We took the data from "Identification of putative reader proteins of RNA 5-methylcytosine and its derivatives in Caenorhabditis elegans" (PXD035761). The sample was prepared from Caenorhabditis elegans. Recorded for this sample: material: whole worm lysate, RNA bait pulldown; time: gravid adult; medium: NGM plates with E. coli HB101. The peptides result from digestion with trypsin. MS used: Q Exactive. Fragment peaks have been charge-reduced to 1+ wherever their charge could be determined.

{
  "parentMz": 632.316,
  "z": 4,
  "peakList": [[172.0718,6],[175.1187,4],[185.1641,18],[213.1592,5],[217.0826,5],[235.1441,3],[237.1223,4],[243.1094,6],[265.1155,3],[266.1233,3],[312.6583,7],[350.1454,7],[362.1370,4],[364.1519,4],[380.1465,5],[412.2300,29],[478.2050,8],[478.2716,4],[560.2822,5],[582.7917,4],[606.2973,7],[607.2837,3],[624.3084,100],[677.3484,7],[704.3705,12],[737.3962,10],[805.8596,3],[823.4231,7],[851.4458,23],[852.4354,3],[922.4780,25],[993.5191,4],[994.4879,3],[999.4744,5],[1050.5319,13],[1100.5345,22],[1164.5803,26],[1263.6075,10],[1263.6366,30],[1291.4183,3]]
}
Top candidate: VLAH(cam)PEFAAGNVYTDFIPDHQK
Probability: 0.65
Other possibilities: another sequence or form (confidence 0.35)
Observed mass: 2525.235 Da
Annotation: y5 at 624.3084, b12 at 1263.6366, y3 at 412.2300, b11 at 1164.5803, b8 at 922.4780, b7 at 851.4458, y9 at 1100.5345, a2 at 185.1641, b10 at 1050.5319, b6 at 704.3705, y10 at 1263.6075, y6 at 737.3962, PDHQ internal at 478.2050, y5-H2O at 606.2973, PDH internal at 350.1454, y5^2 at 312.6583, AGN internal at 243.1094, GN internal at 172.0718, TD internal at 217.0826, YTD internal at 380.1465, b2 at 213.1592, y8 at 999.4744, b11^2 at 582.7917, YT-CO internal at 237.1223, TDF internal at 364.1519, b4 at 478.2716, b9 at 993.5191, YTD-H2O internal at 362.1370, AH(cam) internal at 266.1233, YT internal at 265.1155, y5-NH3 at 607.2837